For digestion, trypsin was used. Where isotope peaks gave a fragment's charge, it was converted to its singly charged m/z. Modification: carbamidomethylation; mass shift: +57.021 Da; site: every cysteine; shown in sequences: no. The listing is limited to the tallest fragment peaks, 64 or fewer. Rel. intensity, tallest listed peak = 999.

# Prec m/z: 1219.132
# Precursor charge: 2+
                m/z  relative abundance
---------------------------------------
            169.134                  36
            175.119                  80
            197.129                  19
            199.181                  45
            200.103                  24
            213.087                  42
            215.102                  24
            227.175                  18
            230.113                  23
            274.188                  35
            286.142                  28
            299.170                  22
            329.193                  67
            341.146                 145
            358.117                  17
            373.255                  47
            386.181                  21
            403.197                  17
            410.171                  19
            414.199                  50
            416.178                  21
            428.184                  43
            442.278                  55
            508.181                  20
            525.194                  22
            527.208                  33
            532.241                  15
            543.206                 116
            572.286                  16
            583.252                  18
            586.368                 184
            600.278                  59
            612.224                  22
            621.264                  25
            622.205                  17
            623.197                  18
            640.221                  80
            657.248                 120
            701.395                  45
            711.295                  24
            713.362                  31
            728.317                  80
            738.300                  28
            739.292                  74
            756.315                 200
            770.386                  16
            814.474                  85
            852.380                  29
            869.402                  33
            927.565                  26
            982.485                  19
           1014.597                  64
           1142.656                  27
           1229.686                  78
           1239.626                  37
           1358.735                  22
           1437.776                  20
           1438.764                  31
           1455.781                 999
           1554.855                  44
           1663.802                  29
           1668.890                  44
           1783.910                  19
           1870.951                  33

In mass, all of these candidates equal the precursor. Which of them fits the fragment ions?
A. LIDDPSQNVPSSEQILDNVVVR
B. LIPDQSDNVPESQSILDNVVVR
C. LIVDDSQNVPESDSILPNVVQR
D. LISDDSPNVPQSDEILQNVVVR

Answer: B
Matched b and y ions: 13 for A, 18 for B, 2 for C and 5 for D.

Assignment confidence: 0.99
Peak labels: 1455.781 y13, 586.368 y5, 341.146 internal PDQ, 657.248 internal PDQSDN, 543.206 internal PDQSD, 814.474 y7, 175.119 y1, 1229.686 y11, 1014.597 y9, 373.255 y3, 701.395 y6, 199.181 a2, 1668.890 y15, 1554.855 y14, 213.087 internal PD, 169.134 internal VP-CO, 274.188 y2, 1870.951 y17, 1438.764 y13-NH3, 1142.656 y10, 927.565 y8, 1358.735 y12, 416.178 internal SDNV, 1437.776 y13-H2O, 1783.910 y16, 197.129 internal VP, 982.485 b9, 227.175 b2